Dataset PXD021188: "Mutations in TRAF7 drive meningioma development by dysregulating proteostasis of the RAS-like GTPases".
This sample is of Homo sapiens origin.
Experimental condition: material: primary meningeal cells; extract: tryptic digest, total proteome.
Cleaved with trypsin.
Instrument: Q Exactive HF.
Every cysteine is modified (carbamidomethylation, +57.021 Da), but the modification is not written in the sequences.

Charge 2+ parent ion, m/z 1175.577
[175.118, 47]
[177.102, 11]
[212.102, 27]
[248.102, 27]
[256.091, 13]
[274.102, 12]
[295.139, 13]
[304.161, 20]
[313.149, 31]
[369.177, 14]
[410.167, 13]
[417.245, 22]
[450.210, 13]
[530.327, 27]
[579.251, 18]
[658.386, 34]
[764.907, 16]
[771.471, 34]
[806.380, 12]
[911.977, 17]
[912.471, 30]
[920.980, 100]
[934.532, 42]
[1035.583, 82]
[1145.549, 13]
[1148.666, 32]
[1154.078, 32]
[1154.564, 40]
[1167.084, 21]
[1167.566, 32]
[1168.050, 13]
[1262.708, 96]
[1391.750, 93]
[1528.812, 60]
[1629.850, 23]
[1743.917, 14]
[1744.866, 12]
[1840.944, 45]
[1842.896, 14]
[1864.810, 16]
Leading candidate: GFFDPNTHENLTYRQLLER
Conf.: very likely
PTMs: none
Share of listed intensity explained: 13%
Bond coverage: 5 of 18
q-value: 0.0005
From protein: Plectin (PLEC, Q15149)
Protein positions: 3648-3666
Order not shown by the fragments: G1-R14
Fragment assignments: {"175.118": "y1", "177.102": "a2", "304.161": "y2", "417.245": "y3", "530.327": "y4", "658.386": "y5"}